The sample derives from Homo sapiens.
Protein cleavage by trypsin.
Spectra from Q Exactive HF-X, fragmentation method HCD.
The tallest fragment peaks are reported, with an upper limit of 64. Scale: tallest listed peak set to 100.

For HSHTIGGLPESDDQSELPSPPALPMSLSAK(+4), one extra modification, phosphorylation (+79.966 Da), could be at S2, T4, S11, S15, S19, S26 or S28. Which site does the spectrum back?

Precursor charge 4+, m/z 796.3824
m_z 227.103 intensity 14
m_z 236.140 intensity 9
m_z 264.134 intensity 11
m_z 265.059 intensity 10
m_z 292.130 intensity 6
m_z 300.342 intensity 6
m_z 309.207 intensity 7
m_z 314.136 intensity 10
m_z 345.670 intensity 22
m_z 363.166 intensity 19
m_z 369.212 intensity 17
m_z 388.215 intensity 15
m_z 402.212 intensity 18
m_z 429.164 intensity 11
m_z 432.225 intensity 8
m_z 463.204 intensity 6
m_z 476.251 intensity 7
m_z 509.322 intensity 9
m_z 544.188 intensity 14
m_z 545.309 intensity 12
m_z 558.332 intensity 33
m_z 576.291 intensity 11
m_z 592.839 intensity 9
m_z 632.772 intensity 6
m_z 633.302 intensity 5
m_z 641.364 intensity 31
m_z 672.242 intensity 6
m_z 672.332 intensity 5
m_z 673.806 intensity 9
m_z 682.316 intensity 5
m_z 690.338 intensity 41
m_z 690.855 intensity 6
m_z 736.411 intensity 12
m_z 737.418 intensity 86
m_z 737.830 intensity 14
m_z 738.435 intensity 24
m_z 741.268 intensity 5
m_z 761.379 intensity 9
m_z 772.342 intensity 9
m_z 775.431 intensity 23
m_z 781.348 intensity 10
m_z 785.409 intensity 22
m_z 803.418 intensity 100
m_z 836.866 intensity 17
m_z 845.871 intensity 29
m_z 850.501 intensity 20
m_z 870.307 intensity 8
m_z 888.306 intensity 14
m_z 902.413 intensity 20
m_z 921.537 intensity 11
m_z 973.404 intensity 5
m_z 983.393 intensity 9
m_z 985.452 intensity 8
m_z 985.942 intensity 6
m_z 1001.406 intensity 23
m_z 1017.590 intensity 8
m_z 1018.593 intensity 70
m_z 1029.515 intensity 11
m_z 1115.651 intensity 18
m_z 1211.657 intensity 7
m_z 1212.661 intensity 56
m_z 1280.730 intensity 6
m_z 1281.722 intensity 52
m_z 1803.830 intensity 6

S19 is the modified position, so the peptide reads HSHTIGGLPESDDQSELPS(ph)PPALPMSLSAK(+4). Looking at b15^2+ at 781.348, b16^2+ at 845.871 and b17^2+ at 902.413, the match is with S19, not with S15. Fits S19, not S26: y11^2+ at 558.332, y7 at 737.418 and y10 at 1018.593. The evidence from b14^2+ at 737.830, b16^2+ at 845.871 and b17^2+ at 902.413 fits S19 and not S11.

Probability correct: 99%
Matched peaks: 227.103 = int PE, 265.059 = int PS(ph), 309.207 = y3, 314.136 = int PES, 345.670 = b7^2+, 369.212 = y7^2+, 402.212 = b8^2+, 429.164 = int PESD, 463.204 = b4, 509.322 = y5, 544.188 = int PESDD, 558.332 = y11^2+, 576.291 = b5, 592.839 = y12-H3PO4^2+, 641.364 = y13-H3PO4^2+, 672.332 = b7-H2O, 673.806 = b13^2+, 690.338 = b7, 737.418 = y7, 737.830 = b14^2+, 772.342 = b15-H2O^2+, 781.348 = b15^2+, 785.409 = b8-H2O, 803.418 = b8, 836.866 = b16-H2O^2+, 845.871 = b16^2+, 850.501 = y8, 902.413 = b17^2+, 921.537 = y9, 985.452 = b19-H3PO4^2+, 1018.593 = y10, 1029.515 = b10, 1115.651 = y11, 1281.722 = y13-H3PO4, 1803.830 = b17